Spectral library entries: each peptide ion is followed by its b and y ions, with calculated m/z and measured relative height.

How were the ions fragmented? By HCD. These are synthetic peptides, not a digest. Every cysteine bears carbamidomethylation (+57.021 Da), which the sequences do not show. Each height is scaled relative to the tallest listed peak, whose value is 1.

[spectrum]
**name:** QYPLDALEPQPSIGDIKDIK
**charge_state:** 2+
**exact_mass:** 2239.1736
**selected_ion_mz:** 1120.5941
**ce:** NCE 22
Product m/z	Height	label
260.197	0.19	y2
801.414	0.12	b7
930.457	0.33	b8
975.033	1.00	y18^2+
990.999	0.22	b18^2+
1047.541	0.24	b19^2+
1310.731	0.75	y12
1439.774	0.30	y13
1623.895	0.21	y15
1980.991	0.16	b18

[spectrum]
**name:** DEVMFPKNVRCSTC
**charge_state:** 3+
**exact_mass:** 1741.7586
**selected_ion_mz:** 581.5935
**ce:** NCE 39
Product m/z	Height	label
179.048	0.81	y1
245.077	1.00	b2
280.096	0.07	y2
344.145	0.20	b3
367.128	0.01	y3
475.186	0.02	b4
512.737	0.12	y8^2+
527.159	0.01	y4
561.263	0.42	y9^2+
634.797	0.08	y10^2+
683.260	0.07	y5
700.318	0.02	y11^2+
749.852	0.02	y12^2+
782.328	0.08	y6
847.402	0.02	b7
896.371	0.29	y7
1024.466	0.15	y8
1121.519	0.34	y9
1268.587	0.05	y10

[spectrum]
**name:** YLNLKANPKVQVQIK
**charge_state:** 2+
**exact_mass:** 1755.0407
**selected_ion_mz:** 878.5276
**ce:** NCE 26
Product m/z	Height	label
147.113	0.07	y1
260.197	0.24	y2
277.155	0.23	b2
388.255	0.26	y3
391.198	1.00	b3
487.324	0.17	y4
504.282	0.34	b4
615.382	0.28	y5
626.890	0.19	y11^2+
632.377	0.17	b5
635.369	0.05	b11^2+
683.432	0.25	y12^2+
684.904	0.08	b12^2+
703.414	0.46	b6
714.451	0.13	y6
740.454	0.71	y13^2+
748.933	0.44	b13^2+
805.475	0.69	b14^2+
817.457	0.58	b7
842.546	0.05	y7
914.509	0.05	b8
939.599	0.83	y8
1042.604	0.07	b9
1053.641	0.49	y9
1124.679	0.91	y10
1141.673	0.18	b10
1252.774	0.41	y11
1269.731	0.10	b11
1368.800	0.16	b12
1479.901	0.08	y13
1496.858	0.10	b13
1609.942	0.04	b14

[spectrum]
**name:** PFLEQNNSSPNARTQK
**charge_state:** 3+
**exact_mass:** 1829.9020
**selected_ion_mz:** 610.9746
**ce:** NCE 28
Product m/z	Height	label
147.113	0.12	y1
245.128	0.36	b2
358.213	0.16	b3
407.730	0.37	y7^2+
487.255	0.14	b4
608.805	0.18	y11^2+
672.834	0.18	y12^2+
728.352	0.21	b13^2+
737.356	0.48	y13^2+
793.898	1.00	y14^2+
814.453	0.66	y7
843.400	0.10	b7
867.432	0.49	y15^2+
901.485	0.14	y8

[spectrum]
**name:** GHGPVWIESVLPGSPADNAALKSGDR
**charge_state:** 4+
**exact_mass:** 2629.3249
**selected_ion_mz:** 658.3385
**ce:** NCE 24
Product m/z	Height	label
175.119	0.03	y1
374.200	0.01	b7^2+
405.542	0.01	y12^3+
434.199	0.01	y4
438.722	0.02	b8^2+
448.230	0.01	b5
482.238	0.05	b9^2+
485.911	0.26	y15^3+
523.606	0.06	y16^3+
523.765	0.03	y10^2+
531.772	0.07	b10^2+
559.283	0.01	y11^2+
562.294	0.01	y5
588.314	0.07	b11^2+
607.810	0.08	y12^2+
634.310	0.03	b6
651.326	0.05	y13^2+
679.837	0.07	y14^2+
728.363	1.00	y15^2+
728.375	1.00	y21^3+
747.394	0.02	b7
761.397	0.01	y22^3+
784.905	0.13	y16^2+
834.439	0.03	y17^2+
876.436	0.02	b8
877.955	0.02	y18^2+
931.496	0.02	y9
942.477	0.01	y19^2+
963.468	0.02	b9
1062.537	0.09	b10
1175.621	0.05	b11

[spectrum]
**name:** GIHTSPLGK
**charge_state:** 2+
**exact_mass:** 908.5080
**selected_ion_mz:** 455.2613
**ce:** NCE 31
Product m/z	Height	label
147.113	0.20	y1
171.113	0.03	b2
204.134	0.46	y2
251.155	0.02	y5^2+
297.156	0.06	b6^2+
308.172	0.26	b3
317.218	0.05	y3
353.698	0.01	b7^2+
370.208	1.00	y7^2+
409.219	0.09	b4
414.271	0.37	y4
426.751	0.02	y8^2+
496.251	0.13	b5
501.303	0.24	y5
593.304	0.09	b6
602.351	0.54	y6
706.388	0.05	b7
739.410	0.24	y7

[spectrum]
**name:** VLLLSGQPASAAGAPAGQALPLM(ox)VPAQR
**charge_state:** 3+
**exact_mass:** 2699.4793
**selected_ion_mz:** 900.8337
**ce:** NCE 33
Product m/z	Height	label
175.119	0.10	y1
213.160	0.20	b2
326.244	0.23	b3
439.328	0.07	b4
464.258	0.26	y8^2+
471.267	0.37	y4
520.800	0.04	y9^2+
526.360	0.04	b5
570.336	0.11	y5
711.440	0.15	b7
717.371	0.11	y6
732.903	0.05	y14^2+
830.455	0.04	y7
911.486	0.03	y19^2+
927.508	1.00	y8
1040.592	0.13	y9
1108.636	0.03	b12
1111.629	0.10	y10
1165.658	0.04	b13
1236.695	0.09	b14
1296.709	0.04	y12
1464.799	0.09	y14

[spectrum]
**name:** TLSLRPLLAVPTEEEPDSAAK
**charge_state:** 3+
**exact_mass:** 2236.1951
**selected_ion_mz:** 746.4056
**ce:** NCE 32
Product m/z	Height	label
147.113	0.17	y1
215.139	0.15	b2
218.150	0.09	y2
286.182	0.02	b5^2+
289.187	0.04	y3
302.171	0.02	b3
376.219	0.19	y4
391.250	0.04	b7^2+
447.792	0.09	b8^2+
483.311	0.25	b9^2+
532.845	0.02	b10^2+
538.741	0.02	y10^2+
571.356	0.08	b5
587.267	0.82	y11^2+
588.299	0.70	y6
636.801	0.02	y12^2+
717.341	0.17	y7
728.862	0.02	y14^2+
781.493	0.07	b7
846.384	0.22	y8
894.577	0.14	b8
965.614	1.00	b9
975.427	0.27	y9
1012.039	0.07	y19^2+
1064.683	0.92	b10
1076.474	0.31	y10
1173.527	0.69	y11

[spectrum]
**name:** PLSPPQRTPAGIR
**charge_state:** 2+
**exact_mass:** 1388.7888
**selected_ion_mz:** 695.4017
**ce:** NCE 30
Product m/z	Height	label
175.119	1.00	y1
211.144	0.36	b2
298.176	0.51	b3
513.314	0.21	y5
546.817	0.92	y10^2+
590.333	0.42	y11^2+
608.346	0.09	b12^2+
614.362	0.22	y6
646.875	0.11	y12^2+
877.489	0.11	b8
1102.600	0.10	b11
1215.684	0.50	b12

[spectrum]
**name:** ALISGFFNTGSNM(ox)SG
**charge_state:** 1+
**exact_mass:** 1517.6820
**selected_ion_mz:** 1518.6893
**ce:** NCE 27
Product m/z	Height	label
424.150	0.11	y4
511.182	0.14	y5
568.203	0.32	y6
589.334	0.24	b6
669.251	1.00	y7
736.403	0.26	b7
783.294	0.96	y8
850.446	0.41	b8
930.362	0.53	y9
951.493	0.73	b9
1008.515	0.14	b10
1095.547	0.26	b11
1134.452	0.24	y11
1209.590	0.20	b12
1221.484	0.45	y12
1334.568	0.17	y13
1356.625	0.28	b13
1443.657	0.20	b14

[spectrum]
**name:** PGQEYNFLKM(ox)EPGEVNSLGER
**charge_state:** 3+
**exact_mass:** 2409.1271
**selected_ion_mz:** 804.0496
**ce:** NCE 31
Product m/z	Height	label
155.081	0.15	b2
175.119	0.13	y1
181.095	0.03	y3^2+
283.140	0.30	b3
361.183	0.11	y3
412.183	0.22	b4
474.267	0.06	y4
529.267	0.60	y10^2+
561.299	0.13	y5
575.246	0.11	b5
612.790	0.03	b10^2+
667.306	0.06	y12^2+
675.342	0.30	y6
677.311	0.17	b11^2+
689.289	0.10	b6
731.354	0.16	y13^2+
774.410	0.30	y7
787.896	0.04	y14^2+
836.357	0.12	b7
861.430	0.07	y15^2+
903.453	0.11	y8
918.451	0.07	y16^2+
949.441	0.12	b8
960.474	0.27	y9
999.983	0.08	y17^2+
1057.527	1.00	y10
1064.504	0.11	y18^2+
1077.536	0.12	b9
1128.534	0.06	y19^2+
1157.044	0.13	y20^2+
1186.570	0.16	y11
1333.605	0.10	y12
1353.614	0.07	b11
1461.700	0.03	y13